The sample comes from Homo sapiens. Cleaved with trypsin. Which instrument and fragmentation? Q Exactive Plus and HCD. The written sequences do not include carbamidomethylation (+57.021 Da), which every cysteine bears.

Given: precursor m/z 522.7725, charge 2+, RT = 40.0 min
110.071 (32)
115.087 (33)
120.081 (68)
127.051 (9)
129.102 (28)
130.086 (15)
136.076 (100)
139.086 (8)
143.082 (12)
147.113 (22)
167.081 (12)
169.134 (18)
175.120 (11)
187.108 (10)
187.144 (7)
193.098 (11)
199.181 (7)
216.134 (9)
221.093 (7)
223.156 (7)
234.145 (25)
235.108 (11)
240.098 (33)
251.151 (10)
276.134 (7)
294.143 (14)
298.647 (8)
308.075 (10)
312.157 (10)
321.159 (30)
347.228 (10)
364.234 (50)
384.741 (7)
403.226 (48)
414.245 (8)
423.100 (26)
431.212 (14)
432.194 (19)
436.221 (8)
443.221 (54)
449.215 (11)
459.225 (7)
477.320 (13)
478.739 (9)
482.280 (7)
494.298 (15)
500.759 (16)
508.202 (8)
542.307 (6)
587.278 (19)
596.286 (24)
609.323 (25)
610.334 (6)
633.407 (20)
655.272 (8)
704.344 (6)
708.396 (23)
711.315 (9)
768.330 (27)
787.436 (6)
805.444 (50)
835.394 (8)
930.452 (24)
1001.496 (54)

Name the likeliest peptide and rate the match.
AAN(-nh3)PVDFLSK, probability 90%

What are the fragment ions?
| m/z | ion |
|---|---|
| 115.087 | a2 |
| 120.081 | imm F |
| 129.102 | y1-H2O |
| 130.086 | y1-NH3 |
| 143.082 | b2 |
| 147.113 | y1 |
| 216.134 | y2-H2O |
| 234.145 | y2 |
| 240.098 | b3 |
| 294.143 | N(-nh3)PV internal |
| 312.157 | PVD internal |
| 347.228 | y3 |
| 403.226 | y7 2+ |
| 436.221 | b5 |
| 443.221 | y8-NH3 2+ |
| 459.225 | PVDF internal |
| 478.739 | y9-NH3 2+ |
| 494.298 | y4 |
| 609.323 | y5 |
| 708.396 | y6 |
| 787.436 | y7-H2O |
| 805.444 | y7 |